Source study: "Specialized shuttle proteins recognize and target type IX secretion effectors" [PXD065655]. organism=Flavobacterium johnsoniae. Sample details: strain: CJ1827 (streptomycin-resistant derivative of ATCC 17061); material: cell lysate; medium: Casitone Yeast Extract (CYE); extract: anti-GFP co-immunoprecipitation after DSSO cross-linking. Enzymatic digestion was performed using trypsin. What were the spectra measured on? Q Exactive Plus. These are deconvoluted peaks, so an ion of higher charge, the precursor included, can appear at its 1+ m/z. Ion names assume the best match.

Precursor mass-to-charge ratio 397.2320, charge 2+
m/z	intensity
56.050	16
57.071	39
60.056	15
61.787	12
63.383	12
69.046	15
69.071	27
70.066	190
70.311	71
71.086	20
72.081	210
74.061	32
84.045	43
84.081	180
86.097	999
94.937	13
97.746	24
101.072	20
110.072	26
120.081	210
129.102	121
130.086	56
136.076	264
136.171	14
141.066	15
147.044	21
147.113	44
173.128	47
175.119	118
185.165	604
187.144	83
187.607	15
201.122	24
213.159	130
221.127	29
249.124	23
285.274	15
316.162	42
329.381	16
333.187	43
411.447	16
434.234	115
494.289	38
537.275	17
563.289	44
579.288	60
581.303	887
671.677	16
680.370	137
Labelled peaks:
y1 +R: 175.119
y3 +SA: 333.187
y4 +T: 434.234
y5 +F: 581.303
y6 +V: 680.370
b2 +IV: 213.159
y3-NH3: 316.162
y5-H2O: 563.289
a2: 185.165
int FT-CO: 221.127
int FT: 249.124
immonium V: 72.081
immonium T: 74.061
immonium L/I: 86.097
immonium F: 120.081
Leading candidate: IVFTSAR
Est. probability: 0.95
Molecular formula: C36H60N10O10
Monoisotopic mass: 792.4494 Da
Matched intensity: 69%
Measured neutral mass: 792.449 Da